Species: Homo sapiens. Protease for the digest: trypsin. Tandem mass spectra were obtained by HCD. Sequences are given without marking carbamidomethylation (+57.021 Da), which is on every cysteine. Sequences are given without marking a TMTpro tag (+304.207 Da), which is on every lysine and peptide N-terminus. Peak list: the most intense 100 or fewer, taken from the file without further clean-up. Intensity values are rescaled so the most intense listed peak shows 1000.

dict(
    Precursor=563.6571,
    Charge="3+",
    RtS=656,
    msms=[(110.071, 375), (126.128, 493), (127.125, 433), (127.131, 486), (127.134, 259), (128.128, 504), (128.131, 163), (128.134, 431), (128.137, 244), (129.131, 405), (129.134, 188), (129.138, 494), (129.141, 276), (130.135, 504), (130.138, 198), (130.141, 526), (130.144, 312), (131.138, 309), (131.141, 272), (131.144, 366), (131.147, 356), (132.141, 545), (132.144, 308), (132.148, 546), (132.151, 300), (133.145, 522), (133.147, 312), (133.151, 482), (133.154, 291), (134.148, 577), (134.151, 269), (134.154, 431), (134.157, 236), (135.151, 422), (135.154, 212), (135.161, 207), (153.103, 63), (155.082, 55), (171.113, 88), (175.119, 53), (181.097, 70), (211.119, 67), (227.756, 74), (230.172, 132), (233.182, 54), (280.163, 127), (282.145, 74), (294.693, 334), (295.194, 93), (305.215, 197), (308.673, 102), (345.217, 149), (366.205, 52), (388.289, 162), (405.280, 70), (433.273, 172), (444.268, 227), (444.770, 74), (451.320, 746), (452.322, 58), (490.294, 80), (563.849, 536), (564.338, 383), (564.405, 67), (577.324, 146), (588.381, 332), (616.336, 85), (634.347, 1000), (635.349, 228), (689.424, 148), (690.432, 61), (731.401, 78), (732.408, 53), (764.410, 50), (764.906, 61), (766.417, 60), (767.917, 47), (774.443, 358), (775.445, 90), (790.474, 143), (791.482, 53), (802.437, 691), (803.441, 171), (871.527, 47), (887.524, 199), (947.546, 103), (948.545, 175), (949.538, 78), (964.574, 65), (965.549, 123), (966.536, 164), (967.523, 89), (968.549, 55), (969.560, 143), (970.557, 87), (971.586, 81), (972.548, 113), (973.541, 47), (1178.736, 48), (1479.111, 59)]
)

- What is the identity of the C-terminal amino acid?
  It is lysine (K).

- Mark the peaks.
  y1	451.320
y2	588.381
y2++	294.693
y3	689.424
y3++	345.217
y4	790.474
y5	887.524
y5++	444.268
b1	433.273
b2	490.294
b3	577.324
b4	634.347
b5	731.401
b6	802.437
b4-H2O	616.336
a1	405.280
a6	774.443
int. GP	155.082
H immonium	110.071
intact tag	305.215
reporter	126.128
reporter	127.125
reporter	127.131
reporter	127.134
reporter	128.128
reporter	128.131
reporter	128.134
reporter	128.137
reporter	129.131
reporter	129.134
reporter	129.138
reporter	129.141
reporter	130.135
reporter	130.138
reporter	130.141
reporter	130.144
reporter	131.138
reporter	131.141
reporter	131.144
reporter	131.147
reporter	132.141
reporter	132.144
reporter	132.148
reporter	132.151
reporter	133.145
reporter	133.147
reporter	133.151
reporter	133.154
reporter	134.148
reporter	134.151
reporter	134.154
reporter	134.157
reporter	135.151
reporter	135.154
reporter	135.161
y2++ isotope	295.194
y5++ isotope	444.770
y1 isotope	452.322
b4 isotope	635.349
y3 isotope	690.432
b5 isotope	732.408
a6 isotope	775.445
y4 isotope	791.482
b6 isotope	803.441

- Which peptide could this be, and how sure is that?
  QGSGPAPTTHK (99%)

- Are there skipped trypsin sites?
  There are none.

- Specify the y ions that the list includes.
  y1, y2, y3, y4 and y5.

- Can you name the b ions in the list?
  b1, b2, b3, b4, b5 and b6.